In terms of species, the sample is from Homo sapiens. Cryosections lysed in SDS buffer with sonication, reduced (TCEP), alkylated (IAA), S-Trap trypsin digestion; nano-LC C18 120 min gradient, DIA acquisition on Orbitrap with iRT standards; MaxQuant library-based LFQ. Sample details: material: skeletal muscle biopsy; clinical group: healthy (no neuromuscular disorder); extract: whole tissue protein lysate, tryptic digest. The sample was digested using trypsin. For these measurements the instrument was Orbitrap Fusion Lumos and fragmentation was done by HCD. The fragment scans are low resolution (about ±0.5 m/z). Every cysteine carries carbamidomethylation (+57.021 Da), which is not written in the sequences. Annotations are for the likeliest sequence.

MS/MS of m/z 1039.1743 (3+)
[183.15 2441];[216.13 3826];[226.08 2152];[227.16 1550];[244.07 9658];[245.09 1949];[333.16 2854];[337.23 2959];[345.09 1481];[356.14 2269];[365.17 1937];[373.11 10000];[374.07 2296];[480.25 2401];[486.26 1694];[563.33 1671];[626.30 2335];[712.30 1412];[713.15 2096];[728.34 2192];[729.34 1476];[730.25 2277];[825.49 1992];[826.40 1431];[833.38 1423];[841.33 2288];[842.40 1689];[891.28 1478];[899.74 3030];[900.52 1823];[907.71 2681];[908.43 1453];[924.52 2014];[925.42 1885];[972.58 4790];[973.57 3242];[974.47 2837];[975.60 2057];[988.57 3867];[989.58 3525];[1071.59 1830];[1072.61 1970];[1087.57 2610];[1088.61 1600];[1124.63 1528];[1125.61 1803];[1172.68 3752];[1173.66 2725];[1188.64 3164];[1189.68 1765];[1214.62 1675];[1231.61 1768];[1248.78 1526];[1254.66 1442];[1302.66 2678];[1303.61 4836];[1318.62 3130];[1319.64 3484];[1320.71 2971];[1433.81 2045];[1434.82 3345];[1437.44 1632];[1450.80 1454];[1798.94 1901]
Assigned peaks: y3 (333.16) | y4 (480.25) | y6 (728.34) | y7 (841.33) | y8 (988.57) | y9 (1087.57) | y10 (1188.64) | y16++ (907.71) | y19++ (1071.59) | b2 (244.07) | b3 (373.11) | b4 (486.26) | b6 (730.25) | b10 (1231.61) | b11 (1302.66) | b16++ (891.28) | b23++ (1318.62) | b2-H2O (226.08) | b3-NH3 (356.14) | b6-H2O (712.30) | b10-NH3 (1214.62) | a2 (216.13) | a3 (345.09) | a7 or y22-H2O+++ (833.38) | b3 M+1 (374.07) | y9 M+1 (1088.61) | y10 M+1 (1189.68)
Peptide call: NEEIDEMIKEAPGPINFTVFLTM[+15.9949]FGEK
Estimated probability: 75%
Competing matches: NEEIDEM[+15.9949]IKEAPGPINFTVFLTMFGEK - 20%; NEEIDEMIKEAP[+15.9949]GPINFTVFLTMFGEK - 5%